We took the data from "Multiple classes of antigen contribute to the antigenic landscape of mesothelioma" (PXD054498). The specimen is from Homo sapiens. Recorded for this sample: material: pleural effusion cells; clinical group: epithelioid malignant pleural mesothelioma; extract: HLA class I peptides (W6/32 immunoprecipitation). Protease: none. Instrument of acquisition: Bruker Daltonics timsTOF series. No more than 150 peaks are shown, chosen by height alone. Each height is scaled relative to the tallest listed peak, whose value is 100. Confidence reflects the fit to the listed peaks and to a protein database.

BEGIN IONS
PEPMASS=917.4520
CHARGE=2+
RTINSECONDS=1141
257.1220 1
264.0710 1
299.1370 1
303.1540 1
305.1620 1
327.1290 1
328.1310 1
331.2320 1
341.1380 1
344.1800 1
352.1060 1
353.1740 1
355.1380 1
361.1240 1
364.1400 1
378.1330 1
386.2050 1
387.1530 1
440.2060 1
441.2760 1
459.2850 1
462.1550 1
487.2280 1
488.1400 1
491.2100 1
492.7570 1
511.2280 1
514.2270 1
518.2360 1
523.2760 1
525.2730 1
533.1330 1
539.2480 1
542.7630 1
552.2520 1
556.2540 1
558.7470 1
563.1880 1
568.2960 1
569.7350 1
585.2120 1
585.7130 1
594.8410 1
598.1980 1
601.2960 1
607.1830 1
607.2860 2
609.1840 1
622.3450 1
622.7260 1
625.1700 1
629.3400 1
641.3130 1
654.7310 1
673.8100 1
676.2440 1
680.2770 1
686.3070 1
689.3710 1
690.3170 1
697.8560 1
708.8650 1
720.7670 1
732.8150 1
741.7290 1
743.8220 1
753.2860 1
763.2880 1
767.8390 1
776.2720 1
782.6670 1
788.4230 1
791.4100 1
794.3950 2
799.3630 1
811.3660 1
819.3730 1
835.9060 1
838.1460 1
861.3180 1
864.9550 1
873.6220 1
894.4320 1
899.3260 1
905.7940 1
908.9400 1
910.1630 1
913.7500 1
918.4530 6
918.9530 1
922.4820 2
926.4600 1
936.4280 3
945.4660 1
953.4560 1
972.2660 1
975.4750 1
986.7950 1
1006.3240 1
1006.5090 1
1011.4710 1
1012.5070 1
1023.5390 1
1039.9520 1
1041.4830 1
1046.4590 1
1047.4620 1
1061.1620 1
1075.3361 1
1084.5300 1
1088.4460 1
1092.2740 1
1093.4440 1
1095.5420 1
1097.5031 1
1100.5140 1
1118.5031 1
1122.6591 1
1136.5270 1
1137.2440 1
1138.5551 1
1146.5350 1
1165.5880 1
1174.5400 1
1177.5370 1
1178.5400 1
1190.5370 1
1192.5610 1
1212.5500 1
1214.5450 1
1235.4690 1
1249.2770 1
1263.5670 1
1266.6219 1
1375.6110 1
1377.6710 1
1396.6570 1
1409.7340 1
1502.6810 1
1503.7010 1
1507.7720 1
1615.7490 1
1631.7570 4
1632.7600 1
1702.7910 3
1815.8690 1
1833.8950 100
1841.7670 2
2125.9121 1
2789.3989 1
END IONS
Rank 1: YYIQQDTKGDYQKAL
Certainty: 0.90
Formula: C83H124N20O27
Precursor mass error: -2.7 ppm
Explained intensity: 62%
Residues whose order the peaks leave open: I3-Q4
Peak annotations:
- 331.2320: y3+
- 459.2850: y4+
- 622.3450: y5+
- 794.3950: y7+
- 922.4820: y8+
- 1023.5390: y9+
- 1138.5551: y10+
- 1266.6219: y11+
- 1507.7720: y13+
- 835.9060: y14++
- 327.1290: b2+
- 811.3660: b6+
- 1097.5031: b9+
- 1212.5500: b10+
- 1375.6110: b11+
- 1631.7570: b13+
- 1702.7910: b14+
- 441.2760: y4-H2O+
- 1006.5090: y9-NH3+
- 1377.6710: y12-NH3+
- 743.8220: b12-NH3++
- 299.1370: a2+
- 908.9400: precursor-NH3++
- 1833.8950: precursor+
- 1632.7600: b13+ iso1